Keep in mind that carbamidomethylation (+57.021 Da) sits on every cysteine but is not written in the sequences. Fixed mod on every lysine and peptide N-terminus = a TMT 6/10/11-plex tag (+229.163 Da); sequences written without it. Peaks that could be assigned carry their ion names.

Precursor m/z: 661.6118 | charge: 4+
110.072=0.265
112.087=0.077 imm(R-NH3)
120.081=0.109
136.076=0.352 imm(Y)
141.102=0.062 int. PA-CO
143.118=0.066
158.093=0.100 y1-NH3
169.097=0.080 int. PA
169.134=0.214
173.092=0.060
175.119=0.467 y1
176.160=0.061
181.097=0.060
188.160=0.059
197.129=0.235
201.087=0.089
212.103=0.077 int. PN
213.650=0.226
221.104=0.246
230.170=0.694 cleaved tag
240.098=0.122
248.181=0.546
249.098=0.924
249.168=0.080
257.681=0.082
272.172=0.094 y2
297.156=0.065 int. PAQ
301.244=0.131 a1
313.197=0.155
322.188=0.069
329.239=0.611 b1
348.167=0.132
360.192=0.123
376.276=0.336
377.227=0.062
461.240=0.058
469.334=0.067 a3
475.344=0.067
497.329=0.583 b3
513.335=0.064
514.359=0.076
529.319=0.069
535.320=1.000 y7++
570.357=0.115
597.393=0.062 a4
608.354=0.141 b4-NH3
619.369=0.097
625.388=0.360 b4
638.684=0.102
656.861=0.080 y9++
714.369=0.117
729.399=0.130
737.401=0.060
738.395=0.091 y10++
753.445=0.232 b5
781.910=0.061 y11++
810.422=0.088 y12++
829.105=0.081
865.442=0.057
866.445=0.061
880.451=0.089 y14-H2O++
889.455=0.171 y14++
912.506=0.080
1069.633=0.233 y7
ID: VPAQQLGTGSYQDPNTKQPR
Conf.: 99%
Not ruled out: none in contention
Modifications: only the fixed ones
Backbone bonds with an ion: 12 of 19
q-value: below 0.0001
Protein: Peptidyl-prolyl cis-trans isomerase (Synpcc7942_0653, Q31QI4)
Protein positions: 120-139
Stretches of unproven order: P2-A3, G7-T8, Q12-D13, P14-Q18

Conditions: The sample was sourced from Synechococcus elongatus PCC 7942 = FACHB-805. Conditions of this sample: strain: PCC 7942. Digest: trypsin. MS used: Q Exactive HF.